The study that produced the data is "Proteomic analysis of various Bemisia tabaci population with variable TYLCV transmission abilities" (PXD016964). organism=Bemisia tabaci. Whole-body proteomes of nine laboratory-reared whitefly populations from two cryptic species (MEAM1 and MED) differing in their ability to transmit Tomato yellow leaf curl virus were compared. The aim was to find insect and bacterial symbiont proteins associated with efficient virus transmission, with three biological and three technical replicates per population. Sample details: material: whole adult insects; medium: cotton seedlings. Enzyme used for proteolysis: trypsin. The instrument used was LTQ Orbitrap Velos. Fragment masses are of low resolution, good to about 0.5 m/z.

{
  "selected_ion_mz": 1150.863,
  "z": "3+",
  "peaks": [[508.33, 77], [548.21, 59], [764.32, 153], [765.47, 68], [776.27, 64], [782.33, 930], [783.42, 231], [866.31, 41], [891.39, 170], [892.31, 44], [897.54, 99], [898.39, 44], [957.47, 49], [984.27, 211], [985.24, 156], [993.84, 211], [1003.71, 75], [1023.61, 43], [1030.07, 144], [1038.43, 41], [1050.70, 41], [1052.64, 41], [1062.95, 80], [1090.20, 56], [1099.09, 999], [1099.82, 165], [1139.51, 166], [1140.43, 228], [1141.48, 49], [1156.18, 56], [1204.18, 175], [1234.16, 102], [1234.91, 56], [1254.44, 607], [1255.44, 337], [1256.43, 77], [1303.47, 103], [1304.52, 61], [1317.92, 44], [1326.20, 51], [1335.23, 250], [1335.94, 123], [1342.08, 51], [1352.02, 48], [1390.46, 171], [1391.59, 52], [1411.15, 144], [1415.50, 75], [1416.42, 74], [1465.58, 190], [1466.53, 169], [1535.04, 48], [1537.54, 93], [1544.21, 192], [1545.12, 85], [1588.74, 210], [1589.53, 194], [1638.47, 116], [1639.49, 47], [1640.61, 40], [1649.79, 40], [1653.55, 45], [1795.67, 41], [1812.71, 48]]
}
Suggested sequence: TYVPVAHEEIDPNPSYTFSYGVSDPHTGDQK (confidence 0.99)
Modified residues: none
Bond coverage: 15 of 30
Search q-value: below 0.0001
Protein match: Cuticle protein (BEMITA_LOCUS4223, A0A9P0G4C0)
Protein positions: 107-137
Observed mass: 3449.567 Da
Matched peaks: y5 = 548.21, y7-H2O = 764.32, y7-H2O M+1 = 765.47, y7 = 782.33, y7 M+1 = 783.42, b17 2+ = 957.47, y9 = 984.27, y9 M+1 = 985.24, y18 2+ = 993.84, y28 3+ = 1030.07, y20 2+ = 1099.09, b10 = 1139.51, y11 = 1140.43, y11 M+1 = 1141.48, b22 2+ = 1234.16, b11 = 1254.44, b11 M+1 = 1255.44, y12 = 1303.47, y12 M+1 = 1304.52, b24 2+ = 1335.23, y24 2+ = 1342.08, y13 = 1390.46, y13 M+1 = 1391.59, b13 = 1465.58, b13 M+1 = 1466.53, y28-H2O 2+ = 1535.04, y14 = 1537.54, y28 2+ = 1544.21, b29 2+ = 1588.74, y15 = 1638.47, y15 M+1 = 1639.49, b15 = 1649.79, b16-NH3 = 1795.67, b16 = 1812.71